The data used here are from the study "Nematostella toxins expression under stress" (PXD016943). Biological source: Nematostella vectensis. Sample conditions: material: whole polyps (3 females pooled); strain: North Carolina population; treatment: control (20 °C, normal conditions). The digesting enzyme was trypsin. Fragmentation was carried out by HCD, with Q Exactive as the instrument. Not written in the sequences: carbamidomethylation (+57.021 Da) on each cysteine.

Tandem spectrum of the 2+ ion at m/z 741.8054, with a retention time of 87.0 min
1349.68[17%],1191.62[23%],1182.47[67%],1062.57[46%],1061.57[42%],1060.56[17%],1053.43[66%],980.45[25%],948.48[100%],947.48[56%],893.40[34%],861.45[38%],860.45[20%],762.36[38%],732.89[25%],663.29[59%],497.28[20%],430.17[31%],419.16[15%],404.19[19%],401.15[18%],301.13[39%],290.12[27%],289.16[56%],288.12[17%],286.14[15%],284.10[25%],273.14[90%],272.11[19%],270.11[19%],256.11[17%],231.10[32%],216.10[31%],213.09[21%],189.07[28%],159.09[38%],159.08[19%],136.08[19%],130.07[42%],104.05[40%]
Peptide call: NWECMVCVDNR, firm
Chemical formula: C59H91N19O20S3; Intensity explained: 44%; Backbone bonds with an ion: 7 of 10; Observed mass: 1481.596 Da; Residues whose order the peaks leave open: N1-W2, C7-V8, N10-R11
Peak assignments:
| m/z | ion |
|---|---|
| 104.05 | Imm-M |
| 159.09 | Imm-W |
| 273.14 | a2+ |
| 284.10 | b2-NH3+ |
| 289.16 | y2+ |
| 301.13 | b2+ |
| 404.19 | y3+ |
| 430.17 | b3+ |
| 663.29 | y5+ |
| 762.36 | y6+ |
| 893.40 | y7+ |
| 1053.43 | y8+ |
| 1182.47 | y9+ |